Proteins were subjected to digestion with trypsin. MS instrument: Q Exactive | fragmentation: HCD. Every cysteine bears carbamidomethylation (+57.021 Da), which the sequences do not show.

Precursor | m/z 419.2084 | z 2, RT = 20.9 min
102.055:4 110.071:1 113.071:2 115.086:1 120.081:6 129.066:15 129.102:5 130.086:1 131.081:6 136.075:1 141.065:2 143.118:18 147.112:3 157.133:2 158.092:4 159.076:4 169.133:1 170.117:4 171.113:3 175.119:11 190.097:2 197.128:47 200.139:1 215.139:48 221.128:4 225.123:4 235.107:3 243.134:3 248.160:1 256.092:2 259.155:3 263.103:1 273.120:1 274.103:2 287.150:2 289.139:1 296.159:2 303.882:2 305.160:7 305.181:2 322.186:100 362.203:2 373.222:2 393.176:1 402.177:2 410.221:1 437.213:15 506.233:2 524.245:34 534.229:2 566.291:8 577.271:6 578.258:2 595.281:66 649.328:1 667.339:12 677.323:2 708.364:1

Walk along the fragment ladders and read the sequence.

Precursor record: m/z 419.2084 | charge 2+ | neutral mass 836.402 Da.

In the y series, reading runs from the C-terminus and begins at water plus a proton (19.018):
y1 175.119: +156.101 = R
y2 322.186: +147.067 = F
y3 437.213: +115.027 = D
y4 524.245: +87.032 = S
y5 595.281: +71.036 = A
y6 708.364: +113.083 = L/I
What remains between the final y ion and the whole peptide (MH+)? 129.05 = E

EIASDFR matches; calculated mass 836.403 Da. Telling L from I takes more than these masses.

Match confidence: almost certain, 99%
Peak assignments:
  175.119 y1
  322.186 y2
  437.213 y3
  524.245 y4
  595.281 y5
  708.364 y6
  243.134 b2
  158.092 y1-NH3
  305.160 y2-NH3
  506.233 y4-H2O
  577.271 y5-H2O
  578.258 y5-NH3
  289.139 y5-H2O²⁺
  225.123 b2-H2O
  296.159 b3-H2O
  102.055 a1
  215.139 a2
  131.081 int. AS-CO
  141.065 int. AS-H2O
  159.076 int. AS
  235.107 int. DF-CO
  256.092 int. ASD-H2O
  263.103 int. DF
  274.103 int. ASD
  120.081 imm. F